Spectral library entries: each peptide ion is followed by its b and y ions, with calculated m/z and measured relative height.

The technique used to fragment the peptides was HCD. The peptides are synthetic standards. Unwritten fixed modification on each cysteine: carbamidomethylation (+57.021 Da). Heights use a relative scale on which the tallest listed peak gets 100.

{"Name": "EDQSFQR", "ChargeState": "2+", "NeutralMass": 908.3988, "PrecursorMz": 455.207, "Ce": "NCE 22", "mz_array": [175.119,245.077,303.178,333.172,450.246,537.278,665.337,780.363], "intensity_array": [42,9,64,20,55,100,26,7], "ann": ["y(1)","b(2)","y(2)","y(5)²⁺","y(3)","y(4)","y(5)","y(6)"]}

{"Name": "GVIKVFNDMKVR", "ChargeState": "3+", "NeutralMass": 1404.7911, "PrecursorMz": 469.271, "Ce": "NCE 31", "mz_array": [157.097,175.119,201.645,267.165,270.181,274.187,324.679,381.700,402.282,455.234,497.345,504.768,533.323,568.816,625.358,644.413,648.350,762.393,873.483,909.461,1008.530], "intensity_array": [20,46,4,72,7,34,10,10,55,31,15,75,24,100,79,11,90,30,16,38,31], "ann": ["b(2)","y(1)","y(3)²⁺","y(4)²⁺","b(3)","y(2)","y(5)²⁺","y(6)²⁺","y(3)","y(7)²⁺","b(5)","y(8)²⁺","y(4)","y(9)²⁺","y(10)²⁺","b(6)","y(5)","y(6)","b(8)","y(7)","y(8)"]}

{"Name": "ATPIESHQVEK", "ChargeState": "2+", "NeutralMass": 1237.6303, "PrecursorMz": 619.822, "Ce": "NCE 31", "mz_array": [147.113,173.092,270.145,276.155,364.190,375.224,383.229,428.712,485.254,503.282,512.271,533.780,546.770,584.304,640.341,727.373,736.362,856.416,864.421,963.489,969.500,1066.553,1092.532,1167.600], "intensity_array": [4,7,1,3,1,2,1,1,5,3,1,100,1,5,3,9,1,22,1,1,7,14,1,1], "ann": ["y(1)","b(2)","b(3)","y(2)","y(6)²⁺","y(3)","b(4)","y(7)²⁺","y(8)²⁺","y(4)","b(5)","y(9)²⁺","b(10)²⁺","y(10)²⁺","y(5)","y(6)","b(7)","y(7)","b(8)","b(9)","y(8)","y(9)","b(10)","y(10)"]}

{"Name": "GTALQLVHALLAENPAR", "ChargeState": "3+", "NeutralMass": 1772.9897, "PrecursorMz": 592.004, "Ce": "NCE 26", "mz_array": [159.076,172.108,175.119,229.130,230.114,293.651,329.169,343.209,385.711,410.737,446.256,457.252,471.256,502.798,546.301,559.340,584.340,586.294,594.859,595.836,652.378,657.331,659.380,683.409,716.401,716.407,770.416,772.949,800.446,808.468,820.468,883.500,891.505,954.537,1004.589,1091.596,1117.673,1188.710,1190.664], "intensity_array": [18,2,5,2,10,2,6,18,10,3,10,33,3,13,23,10,4,41,3,16,28,73,1,3,78,78,50,68,3,100,2,9,24,10,33,9,9,2,2], "ann": ["b(2)","y(3)²⁺","y(1)","y(4)²⁺","b(3)","y(5)²⁺","y(6)²⁺","y(3)","y(7)²⁺","b(8)²⁺","b(9)²⁺","y(4)","b(5)","b(10)²⁺","y(10)²⁺","b(11)²⁺","b(6)","y(5)","b(12)²⁺","y(11)²⁺","y(12)²⁺","y(6)","b(13)²⁺","b(7)","b(14)²⁺","y(13)²⁺","y(7)","y(14)²⁺","b(16)²⁺","y(15)²⁺","b(8)","y(8)","b(9)","y(9)","b(10)","y(10)","b(11)","b(12)","y(11)"]}

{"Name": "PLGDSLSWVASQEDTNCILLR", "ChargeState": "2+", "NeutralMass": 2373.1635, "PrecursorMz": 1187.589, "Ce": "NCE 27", "mz_array": [175.119,211.144,288.203,383.193,401.287,470.225,514.371,583.309,670.341,674.402,788.445,856.420,889.492,955.488,1004.519,1026.526,1113.557,1133.562,1261.620,1348.653,1419.690,1485.686,1518.758,1704.837,1791.869], "intensity_array": [22,5,14,53,18,13,7,18,19,8,7,14,19,31,17,18,7,22,23,60,100,6,35,16,19], "ann": ["y(1)","b(2)","y(2)","b(4)","y(3)","b(5)","y(4)","b(6)","b(7)","y(5)","y(6)","b(8)","y(7)","b(9)","y(8)","b(10)","b(11)","y(9)","y(10)","y(11)","y(12)","b(14)","y(13)","y(14)","y(15)"]}

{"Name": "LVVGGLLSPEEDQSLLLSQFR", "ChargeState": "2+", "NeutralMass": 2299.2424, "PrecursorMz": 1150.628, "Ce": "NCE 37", "mz_array": [175.119,213.160,312.228,322.187,369.250,426.271,450.246,537.278,539.355,650.362,652.439,739.471,763.446,876.530,963.562,965.567,1091.621,1206.648,1335.690,1337.695,1464.733,1561.786,1648.818,1761.902,1874.986,1932.007,1989.029], "intensity_array": [20,56,5,16,2,23,14,50,19,35,3,2,28,12,18,2,65,20,16,5,8,100,49,19,2,2,4], "ann": ["y(1)","b(2)","b(3)","y(2)","b(4)","b(5)","y(3)","y(4)","b(6)","y(5)","b(7)","b(8)","y(6)","y(7)","y(8)","b(10)","y(9)","y(10)","y(11)","b(13)","y(12)","y(13)","y(14)","y(15)","y(16)","y(17)","y(18)"]}

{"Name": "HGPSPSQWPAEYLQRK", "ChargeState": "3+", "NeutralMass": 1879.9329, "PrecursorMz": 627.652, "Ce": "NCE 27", "mz_array": [147.113,195.088,379.172,431.272,439.201,502.780,544.357,563.257,595.819,691.316,707.420,751.891,795.407,836.462,843.934,872.444,877.395,907.500,1004.552,1045.485,1190.632], "intensity_array": [33,25,12,9,17,87,11,12,25,85,23,11,5,17,33,29,43,26,100,5,8], "ann": ["y(1)","b(2)","b(4)","y(3)","b(8)²⁺","y(8)²⁺","y(4)","b(6)","y(9)²⁺","b(7)","y(5)","y(12)²⁺","y(13)²⁺","y(6)","y(14)²⁺","y(15)²⁺","b(8)","y(7)","y(8)","b(10)","y(9)"]}

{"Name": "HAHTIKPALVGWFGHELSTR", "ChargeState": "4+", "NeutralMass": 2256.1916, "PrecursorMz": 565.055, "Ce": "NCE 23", "mz_array": [173.585,175.119,209.103,344.698,371.696,393.224,400.206,428.743,437.916,447.210,476.283,485.285,523.944,534.819,551.632,560.294,566.642,566.780,594.646,595.291,605.325,632.341,638.019,644.825,656.370,683.706,688.389,701.367,707.385,729.904,736.886,742.384,785.412,799.406,849.460], "intensity_array": [2,3,23,26,5,4,4,12,3,3,10,11,100,10,18,45,25,4,11,28,17,4,8,22,5,42,26,16,14,3,16,3,89,13,9], "ann": ["b(3)²⁺","y(1)","b(2)","b(6)²⁺","y(6)²⁺","b(7)²⁺","y(7)²⁺","b(8)²⁺","b(12)³⁺","b(4)","y(4)","b(9)²⁺","y(14)³⁺","b(10)²⁺","b(15)³⁺","b(5)","y(15)³⁺","y(9)²⁺","b(16)³⁺","y(10)²⁺","y(5)","b(17)³⁺","y(17)³⁺","y(11)²⁺","b(12)²⁺","y(18)³⁺","b(6)","y(12)²⁺","y(19)³⁺","b(13)²⁺","y(13)²⁺","y(6)","y(14)²⁺","y(7)","y(15)²⁺"]}

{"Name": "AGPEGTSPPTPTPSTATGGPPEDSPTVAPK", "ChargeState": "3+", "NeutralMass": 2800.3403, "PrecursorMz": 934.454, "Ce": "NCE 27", "mz_array": [147.113,226.119,244.166,315.203,513.230,520.767,569.293,597.804,600.262,612.372,626.314,676.838,699.404,814.430,854.923,895.416,953.973,1040.526,1093.516,1101.550,1137.579,1145.066,1194.600,1195.590,1251.622,1352.669,1550.733,1664.776], "intensity_array": [6,4,28,27,5,5,100,3,13,4,4,7,7,8,10,16,8,23,15,26,36,3,12,8,20,7,4,10], "ann": ["y(1)","b(3)","y(2)","y(3)","b(6)","y(10)²⁺","y(11)²⁺","y(12)²⁺","b(7)","y(6)","y(13)²⁺","y(14)²⁺","y(7)","y(8)","y(18)²⁺","b(10)","y(20)²⁺","y(10)","b(12)","y(23)²⁺","y(11)","y(24)²⁺","y(12)","y(25)²⁺","y(13)","y(14)","b(17)","b(19)"]}

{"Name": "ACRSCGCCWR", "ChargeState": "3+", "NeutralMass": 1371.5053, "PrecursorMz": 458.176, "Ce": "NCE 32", "mz_array": [175.119,194.592,232.075,238.108,261.118,318.123,341.133,346.634,361.198,388.176,475.208,521.229,571.226,635.239,651.241,681.260,692.260,738.281,852.291,898.312,985.344], "intensity_array": [19,2,3,2,3,1,3,1,26,7,7,46,43,5,100,19,13,26,2,3,6], "ann": ["y(1)","b(3)²⁺","b(2)","b(4)²⁺","y(3)²⁺","b(5)²⁺","y(4)²⁺","b(6)²⁺","y(2)","b(3)","b(4)","y(3)","y(8)²⁺","b(5)","y(9)²⁺","y(4)","b(6)","y(5)","b(7)","y(6)","y(7)"]}

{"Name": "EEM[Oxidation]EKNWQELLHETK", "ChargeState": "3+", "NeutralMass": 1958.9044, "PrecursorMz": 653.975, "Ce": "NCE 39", "mz_array": [147.113,248.160,257.635,259.092,314.177,332.136,370.719,377.203,406.128,435.240,482.197,514.262,592.309,627.346,649.330,740.430,777.308,869.473,997.531,1183.611,1297.654,1425.749], "intensity_array": [46,62,12,8,8,6,3,32,5,4,3,100,6,49,2,30,6,33,8,6,5,2], "ann": ["y(1)","y(2)","y(4)²⁺","b(2)","y(5)²⁺","b(5)²⁺","y(6)²⁺","y(3)","b(3)","y(7)²⁺","b(7)²⁺","y(4)","y(9)²⁺","y(5)","y(10)²⁺","y(6)","b(6)","y(7)","y(8)","y(9)","y(10)","y(11)"]}